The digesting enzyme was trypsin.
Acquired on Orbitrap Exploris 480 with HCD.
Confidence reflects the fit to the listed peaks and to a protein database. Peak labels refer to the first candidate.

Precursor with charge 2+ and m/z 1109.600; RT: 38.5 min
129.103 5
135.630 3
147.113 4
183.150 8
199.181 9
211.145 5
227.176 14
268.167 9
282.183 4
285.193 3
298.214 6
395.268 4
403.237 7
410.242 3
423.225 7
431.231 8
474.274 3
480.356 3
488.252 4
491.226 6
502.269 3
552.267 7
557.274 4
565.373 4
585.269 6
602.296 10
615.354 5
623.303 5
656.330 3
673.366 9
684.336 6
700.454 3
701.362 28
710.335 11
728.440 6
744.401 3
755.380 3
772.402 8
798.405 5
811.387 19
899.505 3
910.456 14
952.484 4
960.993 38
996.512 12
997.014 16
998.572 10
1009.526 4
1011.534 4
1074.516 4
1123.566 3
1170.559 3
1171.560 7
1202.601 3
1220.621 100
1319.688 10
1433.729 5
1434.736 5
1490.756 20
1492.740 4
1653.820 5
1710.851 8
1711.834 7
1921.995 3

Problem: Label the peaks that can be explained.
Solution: y1 at 147.113, y3 at 423.225, y4 at 552.267, y5 at 623.303, y6 at 710.335, y7 at 811.387, y8 at 910.456, y9 at 1009.526, y10 at 1123.566, y11 at 1220.621, y12 at 1319.688, y13 at 1433.729, y14 at 1490.756, y15 at 1653.820, y16 at 1710.851, y18++ at 960.993, y19++ at 996.512, b2 at 227.176, b3 at 298.214, b4 at 395.268, b6 at 565.373, b7 at 728.440, b9 at 899.505, b10 at 998.572, y1-H2O at 129.103, y11-H2O at 1202.601, y11-NH3++ at 602.296, y18-NH3++ at 952.484, a2 at 199.181, PL-CO internal at 183.150, PL internal at 211.145, PLG internal at 268.167, LAP internal at 282.183, VPNV internal at 410.242, PLGY internal at 431.231, PLGYG internal at 488.252, y19++ 13C at 997.014, y13 13C at 1434.736

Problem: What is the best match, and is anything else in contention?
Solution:
  LLAPLGYGNVPNVVTSAEFEK (confidence 0.99)